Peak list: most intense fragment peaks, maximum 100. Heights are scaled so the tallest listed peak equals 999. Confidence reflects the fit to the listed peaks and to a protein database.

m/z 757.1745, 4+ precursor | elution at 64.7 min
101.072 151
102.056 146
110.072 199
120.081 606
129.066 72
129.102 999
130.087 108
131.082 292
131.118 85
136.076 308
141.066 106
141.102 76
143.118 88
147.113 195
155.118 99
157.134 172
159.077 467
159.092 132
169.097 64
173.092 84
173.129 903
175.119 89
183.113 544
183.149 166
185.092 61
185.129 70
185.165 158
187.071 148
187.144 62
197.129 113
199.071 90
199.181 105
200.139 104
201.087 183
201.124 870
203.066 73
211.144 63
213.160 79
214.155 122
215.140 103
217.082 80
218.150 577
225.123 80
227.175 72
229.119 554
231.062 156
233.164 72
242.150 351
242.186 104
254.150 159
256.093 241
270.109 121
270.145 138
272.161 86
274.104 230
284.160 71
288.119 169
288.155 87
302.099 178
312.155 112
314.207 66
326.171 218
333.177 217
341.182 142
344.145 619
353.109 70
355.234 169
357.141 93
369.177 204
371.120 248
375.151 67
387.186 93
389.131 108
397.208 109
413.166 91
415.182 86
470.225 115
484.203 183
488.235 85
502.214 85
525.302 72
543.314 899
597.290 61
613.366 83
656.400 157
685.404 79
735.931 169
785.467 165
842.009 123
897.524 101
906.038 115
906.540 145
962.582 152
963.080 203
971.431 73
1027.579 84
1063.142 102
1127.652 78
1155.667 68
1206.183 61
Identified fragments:
129.10  y1-H2O
543.31  y5
201.12  a2
344.15  b3
218.15  y2
229.12  b2
256.09  internal DAS-H2O
274.10  internal DAS
326.17  internal PLD
333.18  y3
963.08  y17++ isotope
147.11  y1
484.20  b5-H2O
302.10  internal DDA
355.23  internal LLQ
735.93  y13++
288.12  internal SAE
785.47  y14++
656.40  y6
962.58  y17++
101.07  Q immonium
102.06  E immonium
906.54  y16++ isotope
270.15  internal SLS-H2O
842.01  y15++
270.11  internal SAE-H2O
906.04  y16++
397.21  internal PLDA
130.09  y1-NH3
389.13  internal DDAS
200.14  y2-H2O
897.52  y16-NH3++
387.19  a4
288.16  internal SLS
272.16  y5++
415.18  b4
502.21  b5
1027.58  y9
685.40  y12++
971.43  b10-H2O
525.30  y5-H2O
1155.67  y10
375.15  internal SAES
314.21  internal SLL
597.29  b6-H2O
1206.18  y22++
Call: LDDASLSAESLLQLVTTLKNEKLPLDAK
Confidence: almost certain
Close rivals: none in contention
PTMs: none
Molecular formula: C133H229N33O46
Calculated mass: 3024.6594 Da
Matched intensity: 53%
Cleavages seen: 18 of 27
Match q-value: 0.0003
Precursor neutral mass: 3024.669 Da

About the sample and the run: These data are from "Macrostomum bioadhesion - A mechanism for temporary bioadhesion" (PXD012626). Biological source: Macrostomum lignano. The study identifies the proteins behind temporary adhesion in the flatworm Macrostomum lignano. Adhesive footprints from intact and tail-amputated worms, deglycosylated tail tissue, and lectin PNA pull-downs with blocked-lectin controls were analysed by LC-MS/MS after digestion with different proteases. The sample: strain: DV1. Peptides were produced with trypsin as the protease. Run on Q Exactive, fragmented with HCD.